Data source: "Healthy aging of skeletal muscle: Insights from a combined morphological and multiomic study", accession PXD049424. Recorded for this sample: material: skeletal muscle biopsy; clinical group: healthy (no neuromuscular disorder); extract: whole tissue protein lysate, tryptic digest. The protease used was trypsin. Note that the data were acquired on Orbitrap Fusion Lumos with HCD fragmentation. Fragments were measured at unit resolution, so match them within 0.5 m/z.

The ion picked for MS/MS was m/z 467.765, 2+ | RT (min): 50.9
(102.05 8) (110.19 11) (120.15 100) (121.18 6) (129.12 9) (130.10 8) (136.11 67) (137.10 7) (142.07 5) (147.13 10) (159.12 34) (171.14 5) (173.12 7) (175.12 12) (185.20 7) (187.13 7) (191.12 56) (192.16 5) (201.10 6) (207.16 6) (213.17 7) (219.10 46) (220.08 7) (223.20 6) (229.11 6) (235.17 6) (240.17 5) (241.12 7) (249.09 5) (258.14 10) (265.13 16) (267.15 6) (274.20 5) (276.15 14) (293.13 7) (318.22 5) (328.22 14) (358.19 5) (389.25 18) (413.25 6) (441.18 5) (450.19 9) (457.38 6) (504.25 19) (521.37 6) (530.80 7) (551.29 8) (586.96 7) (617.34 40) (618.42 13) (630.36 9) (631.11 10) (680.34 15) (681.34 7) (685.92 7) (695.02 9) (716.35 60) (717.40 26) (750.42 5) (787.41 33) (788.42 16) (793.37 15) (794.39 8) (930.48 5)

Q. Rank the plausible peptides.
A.
1) FAVLDLEK 99%

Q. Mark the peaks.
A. 129.12 = y1-H2O; 147.13 = y1; 191.12 = a2; 201.10 = b2-H2O; 219.10 = b2; 258.14 = y2-H2O; 276.15 = y2; 318.22 = b3; 389.25 = y3; 413.25 = b4-H2O; 504.25 = y4; 617.34 = y5; 618.42 = y5 iso1; 716.35 = y6; 717.40 = y6 iso1; 787.41 = y7; 788.42 = b7

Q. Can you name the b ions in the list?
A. b2, b3 and b7.

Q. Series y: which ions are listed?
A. y1, y2, y3, y4, y5, y6 and y7.

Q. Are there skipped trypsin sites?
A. It has none.